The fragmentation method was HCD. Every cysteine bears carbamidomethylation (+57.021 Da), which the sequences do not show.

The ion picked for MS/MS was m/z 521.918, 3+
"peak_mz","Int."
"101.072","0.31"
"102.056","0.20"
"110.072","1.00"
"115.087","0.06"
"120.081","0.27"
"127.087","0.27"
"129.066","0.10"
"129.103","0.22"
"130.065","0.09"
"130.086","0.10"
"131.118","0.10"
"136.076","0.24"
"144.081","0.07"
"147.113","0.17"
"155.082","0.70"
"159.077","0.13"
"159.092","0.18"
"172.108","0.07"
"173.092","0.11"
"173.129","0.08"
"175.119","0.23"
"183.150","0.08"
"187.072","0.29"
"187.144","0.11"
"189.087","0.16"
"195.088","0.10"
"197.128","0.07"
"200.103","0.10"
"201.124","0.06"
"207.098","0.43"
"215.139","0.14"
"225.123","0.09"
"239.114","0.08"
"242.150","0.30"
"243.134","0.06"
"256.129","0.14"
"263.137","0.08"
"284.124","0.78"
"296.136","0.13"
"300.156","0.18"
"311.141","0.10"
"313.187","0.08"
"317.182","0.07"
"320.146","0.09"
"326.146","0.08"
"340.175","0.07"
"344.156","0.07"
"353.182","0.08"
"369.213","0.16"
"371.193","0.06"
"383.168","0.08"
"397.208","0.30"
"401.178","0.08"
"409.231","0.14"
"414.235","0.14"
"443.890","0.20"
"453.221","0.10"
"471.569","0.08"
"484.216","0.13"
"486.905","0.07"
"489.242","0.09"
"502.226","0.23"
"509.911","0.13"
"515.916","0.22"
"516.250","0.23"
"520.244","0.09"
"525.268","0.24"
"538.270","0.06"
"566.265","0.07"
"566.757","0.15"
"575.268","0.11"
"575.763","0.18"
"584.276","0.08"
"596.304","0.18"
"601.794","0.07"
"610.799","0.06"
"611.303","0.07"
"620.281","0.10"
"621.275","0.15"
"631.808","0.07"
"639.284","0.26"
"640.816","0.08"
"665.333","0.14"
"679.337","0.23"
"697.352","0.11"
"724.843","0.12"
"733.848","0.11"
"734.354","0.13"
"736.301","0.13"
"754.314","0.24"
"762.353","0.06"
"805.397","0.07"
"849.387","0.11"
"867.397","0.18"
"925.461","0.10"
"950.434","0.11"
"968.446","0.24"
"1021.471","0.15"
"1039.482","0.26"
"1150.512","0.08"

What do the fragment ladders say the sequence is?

Precursor at m/z 521.918 and 3+, hence neutral mass 1562.732 Da.

The y series goes from the C-terminus, and its starting value is water plus a proton (19.018):
y2 207.098: +188.080 = possibly G + M, or S + T
y3 344.156: +137.058 = H
y4 401.178: +57.022 = G
y5 502.226: +101.048 = T
y6 639.284: +137.058 = H
y7 754.314: +115.030 = D
y8 867.397: +113.083 = L/I
y9 968.446: +101.049 = T
y10 1039.482: +71.036 = A
Last y -> MH+ (whole peptide): 524.26 = residues not identified by this step

b series | from N-terminus | start H+ (1.007):
b2 155.082: +154.075 = possibly G + P
b3 284.124: +129.042 = E
b4 397.208: +113.084 = L/I
b5 525.268: +128.060 = Q
b6 596.304: +71.036 = A
b7 697.352: +101.048 = T
b9 925.461: +228.109 = possibly D + L/I, or E + V, or M + P

Combined: [154.075 Da]ELQATLDHTGH[188.080 Da]. These steps give only the mass of each gap. I and L are not distinguished.

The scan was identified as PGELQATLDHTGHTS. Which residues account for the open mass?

154.075: PG, 154.074 by calculation
188.080: TS, 188.080 by calculation
Total: 1562.732 Da calculated, 1562.732 Da from the precursor.

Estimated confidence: very high
Ions assigned:
* 207.098 = y2
* 344.156 = y3
* 401.178 = y4
* 502.226 = y5
* 639.284 = y6
* 320.146 = y6^2+
* 754.314 = y7
* 867.397 = y8
* 968.446 = y9
* 1039.482 = y10
* 520.244 = y10^2+
* 584.276 = y11^2+
* 640.816 = y12^2+
* 733.848 = y14^2+
* 155.082 = b2
* 284.124 = b3
* 397.208 = b4
* 525.268 = b5
* 596.304 = b6
* 697.352 = b7
* 925.461 = b9
* 610.799 = b12^2+
* 189.087 = y2-H2O
* 326.146 = y3-H2O
* 383.168 = y4-H2O
* 484.216 = y5-H2O
* 621.275 = y6-H2O
* 311.141 = y6-H2O^2+
* 736.301 = y7-H2O
* 849.387 = y8-H2O
* 950.434 = y9-H2O
* 1021.471 = y10-H2O
* 1150.512 = y11-NH3
* 575.268 = y11-H2O^2+
* 575.763 = y11-NH3^2+
* 631.808 = y12-H2O^2+
* 724.843 = y14-H2O^2+
* 601.794 = b12-H2O^2+
* 127.087 = a2
* 256.129 = a3
* 369.213 = a4
* 515.916 = prec-H2O^3+
* 159.077 = int(TG)
* 172.108 = int(QA-CO)
* 173.092 = int(AT)
* 187.072 = int(GE)
* 187.144 = int(TL-CO)
* 195.088 = int(GH)
* 197.128 = int(TL-H2O)
* 200.103 = int(QA)
* 215.139 = int(TL)
* 225.123 = int(EL-H2O)
* 239.114 = int(HT)
* 242.150 = int(LQ)
* 243.134 = int(EL)
* 296.136 = int(HTG)
* 300.156 = int(GEL)
* 313.187 = int(LQA)
* 353.182 = int(ELQ-H2O)
* 371.193 = int(ELQ)
* 414.235 = int(LQAT)
* 101.072 = imm. Q
* 102.056 = imm. E
* 110.072 = imm. H
* 516.250 = prec-H2O^3+ isotope
* 611.303 = b12^2+ isotope
* 734.354 = y14^2+ isotope